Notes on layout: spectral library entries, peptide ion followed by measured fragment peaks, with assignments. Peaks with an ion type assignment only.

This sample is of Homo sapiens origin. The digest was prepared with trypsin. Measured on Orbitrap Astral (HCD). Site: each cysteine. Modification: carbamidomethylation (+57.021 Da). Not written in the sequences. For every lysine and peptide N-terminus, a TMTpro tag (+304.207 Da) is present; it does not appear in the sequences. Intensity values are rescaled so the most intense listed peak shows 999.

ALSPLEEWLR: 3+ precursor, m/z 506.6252
175.118 176 y(1),
288.205 162 y(2),
348.255 311 a(1),
376.250 999 b(1),
461.338 210 a(2),
474.282 680 y(3),
489.333 935 b(2),
558.357 780 b(3)-H2O,
576.369 752 b(3),
603.325 203 y(4),
732.365 548 y(5),
845.457 224 y(6),
942.502 262 y(7)
Assignment confidence: 99%